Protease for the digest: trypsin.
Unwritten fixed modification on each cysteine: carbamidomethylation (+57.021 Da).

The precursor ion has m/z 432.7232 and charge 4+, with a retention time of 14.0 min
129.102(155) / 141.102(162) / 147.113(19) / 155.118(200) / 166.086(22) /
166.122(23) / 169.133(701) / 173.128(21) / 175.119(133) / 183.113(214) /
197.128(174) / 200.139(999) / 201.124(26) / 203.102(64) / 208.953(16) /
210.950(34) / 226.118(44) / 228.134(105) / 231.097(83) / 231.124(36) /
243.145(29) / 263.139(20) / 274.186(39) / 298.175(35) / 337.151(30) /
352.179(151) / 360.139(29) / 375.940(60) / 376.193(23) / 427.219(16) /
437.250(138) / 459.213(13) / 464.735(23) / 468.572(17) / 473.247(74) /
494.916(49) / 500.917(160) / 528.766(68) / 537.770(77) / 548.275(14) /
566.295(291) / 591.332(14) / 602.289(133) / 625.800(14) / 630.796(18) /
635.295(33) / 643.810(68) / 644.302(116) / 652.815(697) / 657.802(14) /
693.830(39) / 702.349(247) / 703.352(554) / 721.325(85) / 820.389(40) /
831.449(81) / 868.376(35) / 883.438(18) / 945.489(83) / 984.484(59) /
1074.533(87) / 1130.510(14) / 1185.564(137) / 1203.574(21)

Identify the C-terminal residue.
R, that is, arginine.

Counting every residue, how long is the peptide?
Length: 14 residues.

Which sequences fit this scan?
NIPVTEENKHEYVR, probability 99%

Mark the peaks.
175.119 (y1 +R), 274.186 (y2 +V), 437.250 (y3 +Y), 566.295 (y4 +E), 703.352 (y5 +H), 352.179 (y5++), 831.449 (y6 +K), 945.489 (y7 +N), 473.247 (y7++), 1074.533 (y8 +E), 537.770 (y8++), 1203.574 (y9 +E), 602.289 (y9++), 652.815 (y10++ +T), 702.349 (y11++ +V), 468.572 (y11+++), 500.917 (y12+++ +P), 375.940 (y12++++), 228.134 (b2 +NI), 464.735 (y7-NH3++), 528.766 (y8-H2O++), 1185.564 (y9-H2O), 643.810 (y10-H2O++), 644.302 (y10-NH3++), 693.830 (y11-NH3++), 200.139 (a2), 169.133 (int PV-CO), 173.128 (int VT-CO), 183.113 (int VT-H2O), 197.128 (int PV), 201.124 (int VT), 203.102 (int TE-CO), 231.097 (int TE), 243.145 (int NK), 263.139 (int YV), 298.175 (int PVT), 360.139 (int TEE), 427.219 (int PVTE), 376.193 (y12++++ M+1)